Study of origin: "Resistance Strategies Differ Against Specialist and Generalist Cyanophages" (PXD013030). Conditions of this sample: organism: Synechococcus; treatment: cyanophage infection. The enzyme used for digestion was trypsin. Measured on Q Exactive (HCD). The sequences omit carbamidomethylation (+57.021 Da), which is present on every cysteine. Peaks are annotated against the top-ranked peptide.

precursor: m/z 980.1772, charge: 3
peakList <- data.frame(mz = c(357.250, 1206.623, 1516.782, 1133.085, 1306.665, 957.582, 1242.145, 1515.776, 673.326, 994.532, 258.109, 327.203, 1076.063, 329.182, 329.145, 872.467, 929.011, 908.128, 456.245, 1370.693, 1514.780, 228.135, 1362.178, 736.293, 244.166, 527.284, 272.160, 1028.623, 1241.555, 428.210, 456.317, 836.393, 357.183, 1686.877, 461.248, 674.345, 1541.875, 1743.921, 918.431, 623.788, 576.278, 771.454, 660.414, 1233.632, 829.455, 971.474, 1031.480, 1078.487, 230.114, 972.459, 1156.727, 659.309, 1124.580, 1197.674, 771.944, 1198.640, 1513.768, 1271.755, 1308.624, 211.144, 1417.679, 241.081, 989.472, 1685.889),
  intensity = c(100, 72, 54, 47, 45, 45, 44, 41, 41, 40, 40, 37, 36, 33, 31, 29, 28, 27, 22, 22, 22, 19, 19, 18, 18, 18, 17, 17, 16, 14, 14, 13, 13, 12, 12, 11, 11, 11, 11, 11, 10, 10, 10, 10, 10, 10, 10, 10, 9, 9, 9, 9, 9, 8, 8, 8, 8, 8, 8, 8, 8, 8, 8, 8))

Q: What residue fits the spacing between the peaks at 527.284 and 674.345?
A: The spacing comes out at 147.061. That corresponds to phenylalanine (F), residue mass 147.068.

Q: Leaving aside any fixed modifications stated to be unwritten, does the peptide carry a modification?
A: No, none to report.

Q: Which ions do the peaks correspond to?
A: 211.144 is int. PL, 228.135 is int. VQ, 230.114 is int. QE-CO, 258.109 is int. QE, 327.203 is b3, 329.145 is int. QEA, 357.250 is y3, 456.245 is b4, 456.317 is y4, 527.284 is b5, 660.414 is y6, 674.345 is b6, 872.467 is y17^2+, 929.011 is y18^2+, 957.582 is y9, 994.532 is y19^2+, 1028.623 is y10, 1031.480 is b19-NH3^2+, 1076.063 is y20^2+, 1124.580 is y21-NH3^2+, 1133.085 is y21^2+, 1156.727 is y11, 1206.623 is y22^2+, 1233.632 is y23-NH3^2+, 1242.145 is y23^2+, 1271.755 is y12, 1306.665 is y24^2+, 1362.178 is y25-NH3^2+, 1370.693 is y25^2+, 1541.875 is y15, 1743.921 is y17

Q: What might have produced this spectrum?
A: VVQEAFNYMLSDAAQDKAPSLGFVPLK
Certainty: very strong

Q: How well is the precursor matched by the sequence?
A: The calculated m/z is 980.1722, so the error is +5.1 ppm.

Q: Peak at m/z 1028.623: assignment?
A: Assignment for m/z 1028.623: y10, i.e. the last 10 residues (APSLGFVPLK), charge 1+.

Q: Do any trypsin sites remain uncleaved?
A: Number missed: 1, directly after K17.